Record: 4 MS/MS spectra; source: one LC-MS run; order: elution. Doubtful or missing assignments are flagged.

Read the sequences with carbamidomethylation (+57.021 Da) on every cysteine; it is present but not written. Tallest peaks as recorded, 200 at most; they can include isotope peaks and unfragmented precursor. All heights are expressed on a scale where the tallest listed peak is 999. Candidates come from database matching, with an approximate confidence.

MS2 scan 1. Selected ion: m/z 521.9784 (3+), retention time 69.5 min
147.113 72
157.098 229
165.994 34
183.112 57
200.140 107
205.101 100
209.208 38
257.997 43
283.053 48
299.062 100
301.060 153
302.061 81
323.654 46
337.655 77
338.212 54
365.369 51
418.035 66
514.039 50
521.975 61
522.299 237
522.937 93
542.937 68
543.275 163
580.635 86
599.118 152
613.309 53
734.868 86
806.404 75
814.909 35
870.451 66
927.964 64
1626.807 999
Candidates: no confident match

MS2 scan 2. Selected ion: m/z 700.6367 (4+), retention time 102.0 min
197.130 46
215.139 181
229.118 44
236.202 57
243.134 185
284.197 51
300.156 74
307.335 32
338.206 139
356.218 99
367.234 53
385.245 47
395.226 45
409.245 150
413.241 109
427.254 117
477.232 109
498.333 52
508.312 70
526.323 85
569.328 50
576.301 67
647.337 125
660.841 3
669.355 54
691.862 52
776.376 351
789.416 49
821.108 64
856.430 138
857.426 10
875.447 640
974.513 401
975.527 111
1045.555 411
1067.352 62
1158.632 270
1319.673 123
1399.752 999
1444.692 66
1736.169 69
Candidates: not identified
Some peaks fit a peptide that may have been co-isolated: EILAVVEAVSNEK, charge 2, m/z 700.89; its peaks: b2 243.13, b3 356.22, b4 427.25, y4 477.23, b5 526.32, y5 576.30, y6 647.34, y7 776.38, y8 875.45, y9 974.51, y10 1045.56, y11 1158.63

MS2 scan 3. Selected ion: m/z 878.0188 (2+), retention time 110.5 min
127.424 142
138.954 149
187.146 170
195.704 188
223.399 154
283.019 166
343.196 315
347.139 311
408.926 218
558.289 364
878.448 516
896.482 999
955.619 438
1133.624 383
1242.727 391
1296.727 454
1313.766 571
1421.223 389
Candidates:
- TLQVATADPLIATVTLK: probable
Cleavages seen: 4 of 16; Order not shown by the fragments: T1-Q3, T6-D8, P9-K17
Peak annotations:
a2 187.15
b3 343.20
y9 955.62
y12 1242.73
y13-17 1296.73
y13 1313.77

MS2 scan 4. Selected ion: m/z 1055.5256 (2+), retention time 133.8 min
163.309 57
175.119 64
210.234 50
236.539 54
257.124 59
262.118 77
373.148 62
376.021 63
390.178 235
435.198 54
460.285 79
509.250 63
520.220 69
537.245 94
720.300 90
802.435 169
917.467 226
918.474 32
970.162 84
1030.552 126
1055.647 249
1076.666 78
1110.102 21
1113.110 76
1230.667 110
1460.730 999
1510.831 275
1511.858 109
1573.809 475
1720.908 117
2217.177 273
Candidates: no peptide assigned

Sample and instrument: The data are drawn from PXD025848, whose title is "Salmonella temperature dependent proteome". Origin (species): Salmonella enterica subsp. enterica serovar Typhimurium str. 14028S. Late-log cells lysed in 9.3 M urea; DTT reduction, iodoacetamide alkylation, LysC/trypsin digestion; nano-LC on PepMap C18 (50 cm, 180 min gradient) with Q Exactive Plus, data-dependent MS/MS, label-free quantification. Enzymatic digestion was performed using trypsin.